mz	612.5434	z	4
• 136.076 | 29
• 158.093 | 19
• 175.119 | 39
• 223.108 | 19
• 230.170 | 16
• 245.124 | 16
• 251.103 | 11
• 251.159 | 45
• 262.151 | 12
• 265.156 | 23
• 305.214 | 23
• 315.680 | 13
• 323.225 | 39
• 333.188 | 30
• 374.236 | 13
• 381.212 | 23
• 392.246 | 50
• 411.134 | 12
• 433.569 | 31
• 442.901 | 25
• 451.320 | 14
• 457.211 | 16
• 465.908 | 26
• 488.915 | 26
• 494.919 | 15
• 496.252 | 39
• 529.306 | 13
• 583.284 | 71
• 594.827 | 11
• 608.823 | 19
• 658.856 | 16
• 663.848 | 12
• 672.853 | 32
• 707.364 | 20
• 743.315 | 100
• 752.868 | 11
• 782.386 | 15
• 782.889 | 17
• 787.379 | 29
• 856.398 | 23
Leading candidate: (tmtpro)-SHTGERPFQC(cam)SLC(cam)SYASR
Estimated probability: 99%
Explained intensity: 64% | Bond coverage: 13 of 17 | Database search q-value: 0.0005 | Source protein: Transcriptional repressor CTCF (Ctcf, Q61164) | Protein positions: 372-389 | Species: Mus musculus
Marked peaks: 175.119 y1, 262.151 y2, 333.188 y3, 496.252 y4, 583.284 y5, 743.315 y6, 856.398 y7, 392.246 b1, 529.306 b2, 265.156 b2++, 315.680 b3++, 608.823 b8++, 672.853 b9++, 752.868 b10++, 158.093 y1-NH3, 245.124 y2-NH3, 663.848 b9-H2O++, 787.379 b11-H2O++, 223.108 int. SY-CO, 251.103 int. SY, 411.134 int. C(cam)SY, 136.076 immonium Y, 305.214 cleaved tag

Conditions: The sample is from Mus musculus. Protein digestion was performed with trypsin. Mass spectrometer: Q Exactive HF. Fragmentation method: HCD.